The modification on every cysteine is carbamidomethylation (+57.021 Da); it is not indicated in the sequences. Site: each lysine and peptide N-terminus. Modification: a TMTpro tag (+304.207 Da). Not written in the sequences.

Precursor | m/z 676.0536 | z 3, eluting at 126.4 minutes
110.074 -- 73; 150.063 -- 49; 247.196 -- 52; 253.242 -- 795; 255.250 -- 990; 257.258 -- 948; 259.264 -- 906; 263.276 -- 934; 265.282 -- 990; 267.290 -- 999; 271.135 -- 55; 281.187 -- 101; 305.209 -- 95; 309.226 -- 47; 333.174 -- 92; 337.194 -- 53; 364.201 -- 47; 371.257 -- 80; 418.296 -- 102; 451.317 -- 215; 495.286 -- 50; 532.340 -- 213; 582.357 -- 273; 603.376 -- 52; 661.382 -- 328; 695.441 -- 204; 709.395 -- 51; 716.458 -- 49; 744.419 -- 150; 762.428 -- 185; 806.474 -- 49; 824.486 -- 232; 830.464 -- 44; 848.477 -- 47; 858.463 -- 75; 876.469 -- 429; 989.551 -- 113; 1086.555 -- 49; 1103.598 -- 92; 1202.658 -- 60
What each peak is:
451.32	y1 +K
582.36	y2 +M
695.44	y3 +L
824.49	y4 +E
418.30	b1 +L
532.34	b2 +N
661.38	b3 +E
762.43	b4 +T
876.47	b5 +N
989.55	b6 +L
1103.60	b7 +N
1202.66	b8 +V
806.47	y4-H2O
744.42	b4-H2O
858.46	b5-H2O
848.48	a5
Possible sequences:
- LNETNLNVELMK [99%]
Molecular formula: C76[13C]14H154N18[15N]4O27S; Calculated mass: 2025.1426 Da; Precursor mass error: -1.8 ppm; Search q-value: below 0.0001; Protein match: N-terminal kinase-like protein (Scyl1, G3IGT2); Position in protein: 419-430; Neutral mass: 2025.139 Da

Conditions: The sample is from Cricetulus griseus. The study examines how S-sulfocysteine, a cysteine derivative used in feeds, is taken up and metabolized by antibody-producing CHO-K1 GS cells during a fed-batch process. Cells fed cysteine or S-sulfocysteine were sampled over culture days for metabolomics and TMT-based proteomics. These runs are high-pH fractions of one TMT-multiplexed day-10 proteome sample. Protease: trypsin. Measured on timsTOF Pro.